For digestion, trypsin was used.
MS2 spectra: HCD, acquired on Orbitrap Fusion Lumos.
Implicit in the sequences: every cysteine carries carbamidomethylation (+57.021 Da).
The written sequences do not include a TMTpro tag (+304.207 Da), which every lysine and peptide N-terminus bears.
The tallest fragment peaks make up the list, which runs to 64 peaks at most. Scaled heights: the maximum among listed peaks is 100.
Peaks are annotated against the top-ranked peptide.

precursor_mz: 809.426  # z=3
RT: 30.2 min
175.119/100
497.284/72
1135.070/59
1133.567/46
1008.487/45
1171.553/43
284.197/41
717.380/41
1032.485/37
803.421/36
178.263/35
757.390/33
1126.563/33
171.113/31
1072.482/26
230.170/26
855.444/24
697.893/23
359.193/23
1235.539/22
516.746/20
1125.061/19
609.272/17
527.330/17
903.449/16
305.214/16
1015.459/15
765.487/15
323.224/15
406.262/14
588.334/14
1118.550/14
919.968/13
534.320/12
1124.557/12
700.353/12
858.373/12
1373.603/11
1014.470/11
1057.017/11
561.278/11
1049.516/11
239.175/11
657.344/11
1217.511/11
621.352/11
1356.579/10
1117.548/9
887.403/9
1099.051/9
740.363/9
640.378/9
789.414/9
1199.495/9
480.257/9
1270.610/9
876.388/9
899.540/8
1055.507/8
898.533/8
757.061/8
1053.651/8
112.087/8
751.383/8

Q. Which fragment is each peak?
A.
  112.087 imm. R-NH3
  175.119 y1
  305.214 cleaved tag
  359.193 y5++
  406.262 b1
  516.746 y8++
  527.330 b4++
  534.320 b2
  588.334 y4
  621.352 b3
  640.378 b6++
  697.893 b7++
  700.353 y5-NH3
  717.380 y5
  789.414 b9-NH3++
  803.421 precursor-H2O+++
  855.444 b10++
  903.449 y7
  919.968 b11++
  1014.470 y8-H2O
  1015.459 y8-NH3
  1032.485 y8
  1053.651 b4
  1356.579 y11-NH3
  1373.603 y11

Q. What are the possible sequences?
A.
- TQSKPEDEADEWARR 99%

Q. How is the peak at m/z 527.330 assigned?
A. Peak m/z 527.330 -> b4++: the first 4 residues (TQSK), charge 2+.

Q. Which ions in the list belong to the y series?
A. y1, y4, y5, y7, y8 and y11.